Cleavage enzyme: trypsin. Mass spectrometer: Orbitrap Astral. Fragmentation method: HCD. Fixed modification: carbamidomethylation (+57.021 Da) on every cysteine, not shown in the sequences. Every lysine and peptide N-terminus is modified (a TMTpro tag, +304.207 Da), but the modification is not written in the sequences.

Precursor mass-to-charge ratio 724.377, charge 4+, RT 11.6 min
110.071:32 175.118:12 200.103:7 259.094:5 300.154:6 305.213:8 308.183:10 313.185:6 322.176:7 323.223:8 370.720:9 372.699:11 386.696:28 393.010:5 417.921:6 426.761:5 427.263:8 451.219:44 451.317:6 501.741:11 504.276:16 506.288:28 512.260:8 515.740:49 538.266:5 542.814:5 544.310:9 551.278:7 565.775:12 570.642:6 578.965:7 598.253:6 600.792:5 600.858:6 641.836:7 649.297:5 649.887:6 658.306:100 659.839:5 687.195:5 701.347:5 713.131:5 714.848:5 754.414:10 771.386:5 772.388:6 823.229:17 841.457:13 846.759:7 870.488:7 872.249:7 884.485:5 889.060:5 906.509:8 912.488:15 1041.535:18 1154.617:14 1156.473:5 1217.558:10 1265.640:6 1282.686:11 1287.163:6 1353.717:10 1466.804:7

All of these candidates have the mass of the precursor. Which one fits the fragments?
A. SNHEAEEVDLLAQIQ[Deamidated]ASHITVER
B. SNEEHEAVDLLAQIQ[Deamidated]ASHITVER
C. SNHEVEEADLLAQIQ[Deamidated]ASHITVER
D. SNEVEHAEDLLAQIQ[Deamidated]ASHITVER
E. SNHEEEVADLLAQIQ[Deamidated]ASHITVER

E, which is SNHEEEVADLLAQIQ[Deamidated]ASHITVER.

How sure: 0.99
Fragment assignments: b9++ = 658.31, b6++ = 515.74, b5++ = 451.22, H immonium = 110.07, b4++ = 386.70, b2 = 506.29, y9 = 1041.54, y4 = 504.28, y8 = 912.49, y10 = 1154.62, y7 = 841.46, y1 = 175.12, y11 = 1282.69, y12 = 1353.72, y6 = 754.41, y9-H2O++ = 512.26, tag ion = 305.21, y13 = 1466.80, b3++ = 322.18, internal-AQ = 200.10, y11++ = 641.84, internal-EVA = 300.15, b21-H2O++ = 1287.16, y11-NH3 = 1265.64, internal-LAQ = 313.19, b4 = 772.39, b11++ = 771.39, internal-EE = 259.09, b9-H2O++ = 649.30, b10++ = 714.85, b8++ = 600.79